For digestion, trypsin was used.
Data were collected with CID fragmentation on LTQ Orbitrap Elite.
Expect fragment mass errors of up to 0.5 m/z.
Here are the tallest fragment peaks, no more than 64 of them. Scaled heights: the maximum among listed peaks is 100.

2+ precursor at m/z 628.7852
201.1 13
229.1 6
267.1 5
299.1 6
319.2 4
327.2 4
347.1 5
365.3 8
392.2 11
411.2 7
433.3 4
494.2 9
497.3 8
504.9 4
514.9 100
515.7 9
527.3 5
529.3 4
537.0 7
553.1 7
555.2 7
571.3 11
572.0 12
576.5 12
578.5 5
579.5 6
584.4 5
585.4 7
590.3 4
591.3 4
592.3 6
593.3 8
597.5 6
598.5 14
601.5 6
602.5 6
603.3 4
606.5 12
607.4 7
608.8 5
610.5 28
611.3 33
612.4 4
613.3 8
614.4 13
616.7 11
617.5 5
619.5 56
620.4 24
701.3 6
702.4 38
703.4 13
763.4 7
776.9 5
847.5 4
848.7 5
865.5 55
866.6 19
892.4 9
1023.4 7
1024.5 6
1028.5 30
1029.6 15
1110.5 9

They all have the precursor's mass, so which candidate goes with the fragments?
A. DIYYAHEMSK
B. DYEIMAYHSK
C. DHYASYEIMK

Option A.

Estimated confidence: secure
Peak labels:
* 201.1 = a2
* 229.1 = b2
* 365.3 = y3
* 392.2 = b3
* 433.3 = y7++
* 494.2 = y4
* 514.9 = y8++
* 527.3 = a4
* 555.2 = b4
* 571.3 = y9++
* 613.3 = y5-H2O
* 614.4 = y5-NH3
* 619.5 = precursor-H2O++
* 702.4 = y6
* 703.4 = y6 13C
* 763.4 = b6
* 847.5 = y7-H2O
* 865.5 = y7
* 866.6 = y7 13C
* 892.4 = b7
* 1023.4 = b8
* 1024.5 = b8 13C
* 1028.5 = y8
* 1029.6 = y8 13C
* 1110.5 = b9